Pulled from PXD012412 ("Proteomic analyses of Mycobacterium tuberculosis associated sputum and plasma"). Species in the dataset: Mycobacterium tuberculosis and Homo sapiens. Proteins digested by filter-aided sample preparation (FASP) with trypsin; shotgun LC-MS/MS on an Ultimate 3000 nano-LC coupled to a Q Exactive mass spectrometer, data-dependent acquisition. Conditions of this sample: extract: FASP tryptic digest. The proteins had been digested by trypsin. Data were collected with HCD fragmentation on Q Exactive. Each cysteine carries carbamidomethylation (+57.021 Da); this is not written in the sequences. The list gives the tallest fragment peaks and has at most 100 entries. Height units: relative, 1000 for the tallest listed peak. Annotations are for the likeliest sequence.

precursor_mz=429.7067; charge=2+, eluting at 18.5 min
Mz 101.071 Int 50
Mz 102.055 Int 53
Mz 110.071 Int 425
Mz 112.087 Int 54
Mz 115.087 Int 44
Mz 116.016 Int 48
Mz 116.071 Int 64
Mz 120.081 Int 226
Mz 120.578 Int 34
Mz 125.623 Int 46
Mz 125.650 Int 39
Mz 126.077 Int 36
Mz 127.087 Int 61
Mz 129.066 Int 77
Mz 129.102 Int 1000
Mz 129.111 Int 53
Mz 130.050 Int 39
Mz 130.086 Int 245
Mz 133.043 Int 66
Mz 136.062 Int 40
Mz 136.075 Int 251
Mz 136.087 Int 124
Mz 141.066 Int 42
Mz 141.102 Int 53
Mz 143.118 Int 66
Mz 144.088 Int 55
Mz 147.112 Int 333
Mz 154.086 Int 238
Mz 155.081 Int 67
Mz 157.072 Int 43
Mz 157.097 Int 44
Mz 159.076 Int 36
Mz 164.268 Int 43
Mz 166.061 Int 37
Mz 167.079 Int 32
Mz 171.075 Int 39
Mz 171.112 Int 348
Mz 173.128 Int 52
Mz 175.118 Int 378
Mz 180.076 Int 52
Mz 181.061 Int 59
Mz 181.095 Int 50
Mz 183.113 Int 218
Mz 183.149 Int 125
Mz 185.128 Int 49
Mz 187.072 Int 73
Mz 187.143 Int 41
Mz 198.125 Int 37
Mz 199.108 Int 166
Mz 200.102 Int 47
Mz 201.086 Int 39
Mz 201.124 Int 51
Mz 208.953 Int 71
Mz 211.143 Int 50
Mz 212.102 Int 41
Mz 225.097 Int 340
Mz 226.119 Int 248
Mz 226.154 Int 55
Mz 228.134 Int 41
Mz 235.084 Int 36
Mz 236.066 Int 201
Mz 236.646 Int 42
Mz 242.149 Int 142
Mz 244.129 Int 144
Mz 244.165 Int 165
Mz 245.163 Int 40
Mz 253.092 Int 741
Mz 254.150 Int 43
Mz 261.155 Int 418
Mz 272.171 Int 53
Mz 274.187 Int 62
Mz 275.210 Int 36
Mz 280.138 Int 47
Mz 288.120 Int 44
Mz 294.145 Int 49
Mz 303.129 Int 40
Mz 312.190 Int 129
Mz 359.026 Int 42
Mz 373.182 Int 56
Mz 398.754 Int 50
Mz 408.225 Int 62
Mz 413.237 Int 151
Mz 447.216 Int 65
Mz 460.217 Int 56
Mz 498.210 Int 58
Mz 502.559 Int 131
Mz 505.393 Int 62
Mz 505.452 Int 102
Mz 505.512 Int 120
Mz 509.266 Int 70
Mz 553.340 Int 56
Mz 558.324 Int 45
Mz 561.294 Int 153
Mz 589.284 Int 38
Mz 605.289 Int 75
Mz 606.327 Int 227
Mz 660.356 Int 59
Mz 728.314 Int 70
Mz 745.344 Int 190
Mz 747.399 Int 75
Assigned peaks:
147.11	y1
261.16	y2
408.23	y3
509.27	y4
606.33	y5
253.09	b2
129.10	y1-H2O
130.09	y1-NH3
244.13	y2-NH3
235.08	b2-H2O
225.10	a2
460.22	internal PTFN
110.07	H immonium
120.08	F immonium
Candidate: DHPTFNK
ID confidence: 0.99
Runners-up: n/a
Mods: none; Precursor mass error: -5.0 ppm; Matched intensity: 38%; Bond coverage: 5 of 6; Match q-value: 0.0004; Protein: Alpha-1-antitrypsin (SERPINA1, P01009); Residues: 43-49; Protein's organism: Homo sapiens; Termini: one end was not made by the enzyme